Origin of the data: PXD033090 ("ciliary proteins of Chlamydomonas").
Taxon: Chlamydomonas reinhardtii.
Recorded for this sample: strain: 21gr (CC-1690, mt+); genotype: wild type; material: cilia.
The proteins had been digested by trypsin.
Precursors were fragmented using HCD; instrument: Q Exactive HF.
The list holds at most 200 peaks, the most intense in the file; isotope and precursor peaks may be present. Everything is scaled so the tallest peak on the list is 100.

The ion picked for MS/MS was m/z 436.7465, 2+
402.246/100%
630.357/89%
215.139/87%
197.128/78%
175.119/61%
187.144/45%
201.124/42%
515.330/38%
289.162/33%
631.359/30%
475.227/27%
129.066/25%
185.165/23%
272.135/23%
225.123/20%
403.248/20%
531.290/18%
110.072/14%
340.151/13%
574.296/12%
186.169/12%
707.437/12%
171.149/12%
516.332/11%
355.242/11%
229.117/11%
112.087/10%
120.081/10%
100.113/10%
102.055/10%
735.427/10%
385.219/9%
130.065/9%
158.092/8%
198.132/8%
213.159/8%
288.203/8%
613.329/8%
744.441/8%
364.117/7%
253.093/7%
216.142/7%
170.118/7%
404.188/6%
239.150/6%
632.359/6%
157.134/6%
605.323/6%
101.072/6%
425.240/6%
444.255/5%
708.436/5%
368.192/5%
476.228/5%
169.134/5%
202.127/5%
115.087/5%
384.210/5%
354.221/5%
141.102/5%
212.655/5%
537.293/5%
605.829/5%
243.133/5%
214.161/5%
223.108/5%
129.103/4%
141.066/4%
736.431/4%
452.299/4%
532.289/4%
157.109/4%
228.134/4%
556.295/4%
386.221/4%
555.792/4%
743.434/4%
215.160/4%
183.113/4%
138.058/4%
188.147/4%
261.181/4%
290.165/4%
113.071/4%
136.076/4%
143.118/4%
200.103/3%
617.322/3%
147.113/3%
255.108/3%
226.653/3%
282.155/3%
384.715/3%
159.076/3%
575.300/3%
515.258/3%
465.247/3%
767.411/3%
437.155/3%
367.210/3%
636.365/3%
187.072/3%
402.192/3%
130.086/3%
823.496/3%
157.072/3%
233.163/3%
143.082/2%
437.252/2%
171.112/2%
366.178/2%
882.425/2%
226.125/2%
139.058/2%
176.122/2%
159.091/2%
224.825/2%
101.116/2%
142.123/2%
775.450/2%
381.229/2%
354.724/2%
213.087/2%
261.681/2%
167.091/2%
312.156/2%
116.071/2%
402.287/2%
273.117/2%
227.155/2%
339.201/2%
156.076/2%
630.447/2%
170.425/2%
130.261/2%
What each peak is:
y1 +R	175.119
y2 +N	289.162
y3 +L	402.246
y4 +I	515.330
y5 +D	630.357
y6 +I	743.434
b2 +EI	243.133
y1-H2O	157.109
y1-NH3	158.092
y2-NH3	272.135
y3-NH3	385.219
y5-NH3	613.329
b2-H2O	225.123
b3-H2O	340.151
a1	102.055
a2	215.139
int ID-CO	201.124
int LN	228.134
int ID	229.117
imm(R-NH3)	112.087
y1 13C	176.122
int ID-CO 13C	202.127
a2 13C	216.142
b2-H2O 13C	226.125
y2 13C	290.165
y3-NH3 13C	386.221
y3 13C	403.248
y4 13C	516.332
y5 13C	631.359
y5 13C2	632.359
Shortlist:
1. EIDILNR 0.99
Elemental formula: C37H65N11O13
Calculated mass: 871.4763 Da
Precursor error: +2.4 ppm
Explained intensity: 50%
Bonds covered: 6 of 6
Neutral mass: 871.478 Da
Residues the ladder does not order: none